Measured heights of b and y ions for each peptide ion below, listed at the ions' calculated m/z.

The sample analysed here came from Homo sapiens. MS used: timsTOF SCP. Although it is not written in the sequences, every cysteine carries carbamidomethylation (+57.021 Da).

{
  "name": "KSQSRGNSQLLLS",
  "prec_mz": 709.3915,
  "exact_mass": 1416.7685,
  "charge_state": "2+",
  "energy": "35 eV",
  "m_z": [219.134, 332.218, 445.302, 587.326, 758.390, 845.422, 973.481, 1074.590, 1086.565, 1199.649],
  "intensity": [89, 70, 100, 59, 36, 44, 54, 15, 58, 48],
  "ion": ["y(2)", "y(3)", "y(4)", "b(5)", "b(7)", "b(8)", "b(9)", "y(10)", "b(10)", "b(11)"]
}

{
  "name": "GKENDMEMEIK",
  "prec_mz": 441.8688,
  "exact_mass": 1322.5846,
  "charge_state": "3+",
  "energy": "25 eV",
  "m_z": [389.239, 429.209, 505.220, 520.280, 544.236, 649.323, 780.363, 935.360],
  "intensity": [96, 98, 85, 68, 89, 83, 100, 57],
  "ion": ["y(3)", "b(4)", "y(8)++", "y(4)", "b(5)", "y(5)", "y(6)", "b(8)"]
}

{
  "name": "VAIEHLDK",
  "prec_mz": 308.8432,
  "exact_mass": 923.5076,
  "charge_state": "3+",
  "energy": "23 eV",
  "m_z": [375.224, 512.283, 550.298, 641.325, 754.409],
  "intensity": [42, 100, 58, 42, 49],
  "ion": ["y(3)", "y(4)", "b(5)", "y(5)", "y(6)"]
}

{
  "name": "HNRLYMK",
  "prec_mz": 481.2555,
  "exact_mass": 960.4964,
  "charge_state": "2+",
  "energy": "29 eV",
  "m_z": [252.109, 278.153, 408.210, 441.217, 521.294, 554.301, 684.358, 710.402, 815.398, 824.445],
  "intensity": [74, 88, 52, 92, 84, 51, 40, 12, 100, 62],
  "ion": ["b(2)", "y(2)", "b(3)", "y(3)", "b(4)", "y(4)", "b(5)", "y(5)", "b(6)", "y(6)"]
}

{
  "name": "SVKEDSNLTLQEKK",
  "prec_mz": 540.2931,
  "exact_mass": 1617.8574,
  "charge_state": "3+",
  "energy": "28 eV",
  "m_z": [323.200, 373.724, 404.250, 430.266, 437.219, 444.245, 487.743, 532.309, 544.285, 559.272, 588.317, 645.393, 646.304, 652.838, 672.836, 716.886, 746.441, 760.347, 859.525, 873.431, 974.479],
  "intensity": [79, 59, 38, 55, 62, 47, 40, 92, 79, 38, 14, 64, 29, 67, 100, 60, 87, 83, 58, 49, 36],
  "ion": ["y(5)++", "y(6)++", "y(3)", "y(7)++", "b(8)++", "b(4)", "b(9)++", "y(4)", "b(10)++", "b(5)", "y(10)++", "y(5)", "b(6)", "y(11)++", "b(12)++", "y(12)++", "y(6)", "b(7)", "y(7)", "b(8)", "b(9)"]
}

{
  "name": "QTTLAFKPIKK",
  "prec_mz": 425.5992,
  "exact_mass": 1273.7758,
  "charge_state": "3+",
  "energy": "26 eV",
  "m_z": [275.208, 307.223, 380.758, 388.292, 416.276, 444.245, 444.253, 472.818, 485.345, 523.342, 564.842, 613.440, 760.508, 831.545],
  "intensity": [60, 42, 32, 39, 55, 52, 14, 74, 100, 72, 43, 47, 54, 40],
  "ion": ["y(2)", "y(5)++", "y(6)++", "y(3)", "y(7)++", "b(4)", "b(8)++", "y(8)++", "y(4)", "y(9)++", "b(10)++", "y(5)", "y(6)", "y(7)"]
}

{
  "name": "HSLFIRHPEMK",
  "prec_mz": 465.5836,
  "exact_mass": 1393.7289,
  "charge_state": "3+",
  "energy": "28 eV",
  "m_z": [278.153, 377.722, 446.251, 504.249, 559.299, 598.335, 629.342, 641.308, 754.436, 797.409],
  "intensity": [51, 100, 57, 58, 54, 6, 79, 30, 33, 41],
  "ion": ["y(2)", "b(6)++", "b(7)++", "y(4)", "b(9)++", "b(5)", "y(10)++", "y(5)", "b(6)", "y(6)"]
}

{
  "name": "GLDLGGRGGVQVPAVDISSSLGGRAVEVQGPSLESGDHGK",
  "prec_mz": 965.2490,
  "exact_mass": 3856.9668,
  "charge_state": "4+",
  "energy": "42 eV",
  "m_z": [505.773, 555.307, 606.286, 688.886, 746.399, 805.394, 1010.538, 1026.485, 1109.606, 1127.557, 1241.612],
  "intensity": [100, 98, 61, 58, 77, 86, 81, 52, 45, 29, 61],
  "ion": ["b(11)++", "b(12)++", "y(12)++", "b(15)++", "b(16)++", "y(16)++", "b(11)", "y(10)", "b(12)", "y(23)++", "y(25)++"]
}

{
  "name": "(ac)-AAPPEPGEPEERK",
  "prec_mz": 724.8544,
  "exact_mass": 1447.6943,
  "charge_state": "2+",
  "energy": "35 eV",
  "m_z": [282.145, 303.214, 432.257, 508.240, 561.299, 658.352, 787.394, 844.416, 941.469, 1167.564, 1264.617],
  "intensity": [45, 89, 57, 100, 46, 83, 28, 16, 50, 6, 28],
  "ion": ["b(3)", "y(2)", "y(3)", "b(5)", "y(4)", "y(5)", "y(6)", "y(7)", "y(8)", "y(10)", "y(11)"]
}

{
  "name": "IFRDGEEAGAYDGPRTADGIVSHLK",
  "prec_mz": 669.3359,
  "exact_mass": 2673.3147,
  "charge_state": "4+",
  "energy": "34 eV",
  "m_z": [397.256, 417.261, 424.201, 459.719, 484.288, 488.230, 523.749, 532.288, 583.356, 589.309, 605.280, 647.367, 675.878, 718.352, 733.392, 753.462, 814.923, 847.394, 850.442, 878.952, 903.924, 918.432, 975.453, 989.948, 1046.490, 1129.538],
  "intensity": [60, 55, 70, 100, 70, 57, 63, 25, 67, 16, 5, 48, 32, 62, 38, 13, 57, 27, 29, 52, 34, 43, 47, 80, 27, 23],
  "ion": ["y(3)", "b(3)", "b(7)++", "b(8)++", "y(4)", "b(9)++", "b(10)++", "b(4)", "y(5)", "b(5)", "b(11)++", "y(12)++", "y(13)++", "b(6)", "y(14)++", "y(7)", "y(15)++", "b(7)", "y(16)++", "y(17)++", "b(17)++", "b(8)", "b(9)", "b(19)++", "b(10)", "y(22)++"]
}

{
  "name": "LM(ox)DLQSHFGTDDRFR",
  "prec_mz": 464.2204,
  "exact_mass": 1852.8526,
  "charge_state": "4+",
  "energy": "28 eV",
  "m_z": [239.648, 297.161, 322.187, 376.154, 433.709, 478.288, 507.244, 575.773, 593.315, 619.289, 739.860],
  "intensity": [61, 49, 77, 52, 68, 52, 55, 70, 73, 100, 58],
  "ion": ["y(3)++", "y(4)++", "y(2)", "b(3)", "y(7)++", "y(3)", "y(8)++", "y(9)++", "y(4)", "y(10)++", "y(12)++"]
}

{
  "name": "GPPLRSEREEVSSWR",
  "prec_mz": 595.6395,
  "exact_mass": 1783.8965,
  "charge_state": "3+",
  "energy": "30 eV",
  "m_z": [361.198, 448.230, 511.773, 521.319, 524.762, 576.294, 589.283, 625.828, 632.799, 634.331, 712.860, 737.394, 763.373, 805.900, 815.918, 892.416],
  "intensity": [40, 42, 80, 27, 63, 55, 60, 6, 54, 75, 100, 44, 57, 65, 79, 59],
  "ion": ["y(2)", "y(3)", "b(9)++", "b(5)", "y(8)++", "b(10)++", "y(9)++", "b(11)++", "y(10)++", "y(5)", "b(13)++", "b(7)", "y(6)", "b(14)++", "y(13)++", "y(7)"]
}

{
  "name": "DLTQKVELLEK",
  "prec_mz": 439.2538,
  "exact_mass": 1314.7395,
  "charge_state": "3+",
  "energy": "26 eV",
  "m_z": [389.239, 429.768, 502.324, 544.322, 586.320, 600.864, 631.366, 730.435, 858.529],
  "intensity": [65, 100, 49, 84, 39, 54, 49, 44, 26],
  "ion": ["y(3)", "y(7)++", "y(4)", "y(9)++", "b(5)", "y(10)++", "y(5)", "y(6)", "y(7)"]
}